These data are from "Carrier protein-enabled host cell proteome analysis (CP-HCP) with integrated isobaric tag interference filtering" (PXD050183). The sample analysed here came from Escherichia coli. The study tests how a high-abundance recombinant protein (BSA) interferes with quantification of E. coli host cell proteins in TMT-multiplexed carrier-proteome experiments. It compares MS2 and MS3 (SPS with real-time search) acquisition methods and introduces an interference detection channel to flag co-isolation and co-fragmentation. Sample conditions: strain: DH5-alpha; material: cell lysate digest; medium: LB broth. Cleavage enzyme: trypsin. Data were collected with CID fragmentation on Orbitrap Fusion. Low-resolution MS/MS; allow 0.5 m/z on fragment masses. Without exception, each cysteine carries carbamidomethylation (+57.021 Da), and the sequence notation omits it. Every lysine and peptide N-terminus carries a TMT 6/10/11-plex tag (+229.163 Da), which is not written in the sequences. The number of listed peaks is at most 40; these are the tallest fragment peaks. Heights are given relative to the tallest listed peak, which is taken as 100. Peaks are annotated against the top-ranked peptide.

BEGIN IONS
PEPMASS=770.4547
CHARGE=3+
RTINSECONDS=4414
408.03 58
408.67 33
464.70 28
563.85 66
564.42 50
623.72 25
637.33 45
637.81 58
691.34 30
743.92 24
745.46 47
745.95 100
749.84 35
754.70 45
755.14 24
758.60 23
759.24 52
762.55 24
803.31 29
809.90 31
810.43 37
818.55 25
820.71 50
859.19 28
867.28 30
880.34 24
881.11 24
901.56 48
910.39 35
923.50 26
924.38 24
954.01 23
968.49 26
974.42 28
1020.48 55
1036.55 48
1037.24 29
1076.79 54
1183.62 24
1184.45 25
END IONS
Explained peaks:
b3^2+: 408.67
b4^2+: 464.70
b6^2+: 563.85
b7^2+: 637.81
y4: 691.34
b9^2+: 745.95
y5-17: 803.31
b10^2+: 810.43
y5: 820.71
b11^2+: 867.28
y7: 1036.55
y8: 1183.62
Putative peptide: IKDLVVFTDENNSK [very high]
Share of listed intensity explained: 36%
Bonds covered: 7 of 13
Organism: Escherichia coli
Stretches of unproven order: I1-D3, T8-D9, N12-K14